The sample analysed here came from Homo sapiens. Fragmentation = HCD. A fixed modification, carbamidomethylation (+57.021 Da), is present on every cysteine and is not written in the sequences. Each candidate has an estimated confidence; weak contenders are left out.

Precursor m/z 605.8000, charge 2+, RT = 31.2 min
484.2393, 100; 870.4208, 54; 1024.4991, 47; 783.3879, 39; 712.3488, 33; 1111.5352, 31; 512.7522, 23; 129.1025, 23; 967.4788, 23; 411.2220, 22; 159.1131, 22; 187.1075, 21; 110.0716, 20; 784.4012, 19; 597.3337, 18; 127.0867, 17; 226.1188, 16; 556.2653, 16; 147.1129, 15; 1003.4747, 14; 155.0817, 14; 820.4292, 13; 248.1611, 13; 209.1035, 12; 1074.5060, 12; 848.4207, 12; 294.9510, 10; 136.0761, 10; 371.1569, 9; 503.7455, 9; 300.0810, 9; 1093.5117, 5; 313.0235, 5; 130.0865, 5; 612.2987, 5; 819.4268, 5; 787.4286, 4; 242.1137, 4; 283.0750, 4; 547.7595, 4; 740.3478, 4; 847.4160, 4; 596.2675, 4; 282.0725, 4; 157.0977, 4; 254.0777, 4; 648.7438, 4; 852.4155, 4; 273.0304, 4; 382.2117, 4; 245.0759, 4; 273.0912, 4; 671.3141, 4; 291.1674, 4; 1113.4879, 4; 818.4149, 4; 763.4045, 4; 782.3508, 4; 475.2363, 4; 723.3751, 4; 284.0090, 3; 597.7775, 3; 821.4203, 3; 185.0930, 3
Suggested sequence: VSGPSADSVYTK
ID confidence: 0.99
Mods: none | Calculated monoisotopic mass: 1209.5877 Da | Error: -1.9 ppm | Bond coverage: 10 of 11
Identified fragments: 147.1129 = y1 | 248.1611 = y2 | 411.2220 = y3 | 597.3337 = y5 | 712.3488 = y6 | 783.3879 = y7 | 870.4208 = y8 | 967.4788 = y9 | 484.2393 = y9++ | 1024.4991 = y10 | 512.7522 = y10++ | 1111.5352 = y11 | 556.2653 = y11++ | 187.1075 = b2 | 129.1025 = y1-H2O | 130.0865 = y1-NH3 | 852.4155 = y8-H2O | 475.2363 = y9-H2O++ | 503.7455 = y10-H2O++ | 1093.5117 = y11-H2O | 547.7595 = y11-NH3++ | 226.1188 = b3-H2O | 596.2675 = b7-H2O | 159.1131 = a2 | 127.0867 = internal GP-CO | 155.0817 = internal GP | 157.0977 = internal PS-CO | 185.0930 = internal PS | 242.1137 = internal SGP | 371.1569 = internal PSAD | 136.0761 = imm Y